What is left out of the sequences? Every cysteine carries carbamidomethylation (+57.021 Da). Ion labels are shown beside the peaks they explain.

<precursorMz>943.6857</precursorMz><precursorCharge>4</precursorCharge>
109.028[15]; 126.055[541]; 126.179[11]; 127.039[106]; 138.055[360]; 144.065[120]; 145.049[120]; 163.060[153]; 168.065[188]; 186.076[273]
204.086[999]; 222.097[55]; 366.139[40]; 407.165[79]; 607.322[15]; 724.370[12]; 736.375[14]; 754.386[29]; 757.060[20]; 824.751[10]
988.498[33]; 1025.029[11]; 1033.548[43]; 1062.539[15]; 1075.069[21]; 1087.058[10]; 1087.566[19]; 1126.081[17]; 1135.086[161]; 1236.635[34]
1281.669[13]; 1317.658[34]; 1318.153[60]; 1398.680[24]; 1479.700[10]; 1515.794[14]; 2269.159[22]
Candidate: no reliable match
Observed mass: 3770.714 Da

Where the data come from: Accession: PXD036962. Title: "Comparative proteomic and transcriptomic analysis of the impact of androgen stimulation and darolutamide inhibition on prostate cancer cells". This one is from Homo sapiens. The proteins had been digested by trypsin. Fragmentation by HCD; spectra measured on Q Exactive Plus.